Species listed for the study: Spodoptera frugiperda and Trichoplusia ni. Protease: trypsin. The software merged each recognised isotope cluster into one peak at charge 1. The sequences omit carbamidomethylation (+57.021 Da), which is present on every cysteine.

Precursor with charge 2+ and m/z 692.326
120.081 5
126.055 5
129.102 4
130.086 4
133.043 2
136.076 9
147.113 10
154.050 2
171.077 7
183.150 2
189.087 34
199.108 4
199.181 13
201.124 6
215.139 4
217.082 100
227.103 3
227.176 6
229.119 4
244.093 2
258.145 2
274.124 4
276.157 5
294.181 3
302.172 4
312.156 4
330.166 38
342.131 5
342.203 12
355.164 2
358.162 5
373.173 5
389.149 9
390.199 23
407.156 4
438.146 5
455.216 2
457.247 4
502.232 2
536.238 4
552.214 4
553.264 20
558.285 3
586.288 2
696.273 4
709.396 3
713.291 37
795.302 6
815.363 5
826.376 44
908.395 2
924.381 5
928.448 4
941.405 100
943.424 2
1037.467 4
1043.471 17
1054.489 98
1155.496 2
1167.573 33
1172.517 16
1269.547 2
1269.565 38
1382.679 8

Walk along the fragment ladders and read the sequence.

Since the precursor at m/z 692.326 has charge 2+, its neutral mass is 1382.637 Da.

y series, C-terminal end first, starting from the mass of water plus a proton (19.018):
y1 147.113: +128.095 = K
y2 276.157: +129.044 = E
y3 390.199: +114.042 = N
y4 553.264: +163.065 = Y
y5 713.291: +160.027 = C(+57.02)
y6 826.376: +113.085 = L/I
y7 941.405: +115.029 = D
y8 1054.489: +113.084 = L/I
y9 1167.573: +113.084 = L/I
Intact peptide (MH+) less the final y ion: 216.07 = a gap that may be D + T, or E + S (this step gives no order)

With a proton (1.007) as the starting point, the b ladder from the N-terminus reads:
b2 217.082: +216.075 = a gap that may be D + T, or E + S (this step gives no order)
b3 330.166: +113.084 = L/I

These singly charged ions give only part of the sequence: <216.075>LLDLCYNEK. Leu and Ile weigh the same, so both are written L.

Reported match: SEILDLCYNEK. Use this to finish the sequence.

SE accounts for the 216.075 gap (calc. 216.075).
The peptide's calculated mass is 1382.639 Da.

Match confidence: 99%
Matched peaks: 129.102 y1-H2O, 130.086 y1-NH3, 133.043 imm C(cam), 136.076 imm Y, 147.113 y1, 189.087 a2, 199.181 int IL-CO, 201.124 int LD-CO, 217.082 b2, 227.176 int IL, 229.119 int LD, 244.093 int NE, 258.145 y2-H2O, 274.124 int LC, 276.157 y2, 302.172 a3, 312.156 b3-H2O, 330.166 b3, 342.203 int ILD, 373.173 y3-NH3, 389.149 int DLC, 390.199 y3, 407.156 int YNE, 438.146 int CYN, 502.232 int LDLC, 536.238 y4-NH3, 552.214 int DLCY, 553.264 y4, 696.273 y5-NH3, 713.291 y5, 826.376 y6, 924.381 y7-NH3, 941.405 y7, 1037.467 y8-NH3, 1054.489 y8, 1167.573 y9